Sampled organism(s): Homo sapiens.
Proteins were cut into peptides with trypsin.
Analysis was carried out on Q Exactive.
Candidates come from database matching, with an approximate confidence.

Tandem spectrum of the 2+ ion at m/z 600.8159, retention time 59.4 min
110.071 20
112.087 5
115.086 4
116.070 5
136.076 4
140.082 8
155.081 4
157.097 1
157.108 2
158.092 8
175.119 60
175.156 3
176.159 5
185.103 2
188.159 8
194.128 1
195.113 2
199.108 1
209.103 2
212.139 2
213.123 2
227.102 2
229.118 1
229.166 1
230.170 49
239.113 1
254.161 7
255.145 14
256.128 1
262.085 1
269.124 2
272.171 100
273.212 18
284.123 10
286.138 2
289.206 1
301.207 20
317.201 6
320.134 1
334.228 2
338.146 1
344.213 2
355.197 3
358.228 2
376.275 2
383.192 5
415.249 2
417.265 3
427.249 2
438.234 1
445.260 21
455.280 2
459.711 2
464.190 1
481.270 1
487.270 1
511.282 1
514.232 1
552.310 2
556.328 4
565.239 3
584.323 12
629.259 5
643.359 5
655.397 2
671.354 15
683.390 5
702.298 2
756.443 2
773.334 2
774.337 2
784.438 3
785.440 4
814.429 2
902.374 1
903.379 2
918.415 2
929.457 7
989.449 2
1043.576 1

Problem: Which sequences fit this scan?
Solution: [TMT6plex]-APGEVMDPR
ID confidence: secure

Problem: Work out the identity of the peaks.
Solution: 175.119 (y1) | 272.171 (y2) | 301.207 (b1) | 455.280 (b3) | 584.323 (b4) | 683.390 (b5) | 814.429 (b6) | 929.457 (b7) | 157.108 (y1-H2O) | 158.092 (y1-NH3) | 254.161 (y2-H2O) | 255.145 (y2-NH3) | 273.212 (a1) | 556.328 (a4) | 655.397 (a5) | 155.081 (PG internal) | 229.118 (EV internal) | 284.123 (PGE internal) | 286.138 (GEV internal) | 383.192 (PGEV internal) | 514.232 (PGEVM internal) | 629.259 (PGEVMD internal) | 112.087 (Imm-R-NH3) | 230.170 (tag ion)

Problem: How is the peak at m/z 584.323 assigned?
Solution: m/z 584.323: b4, the first 4 residues (APGE), charge 1+.

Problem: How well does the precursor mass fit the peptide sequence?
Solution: The expected m/z is 600.8159, making the error +0.1 ppm.

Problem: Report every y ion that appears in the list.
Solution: y1 and y2.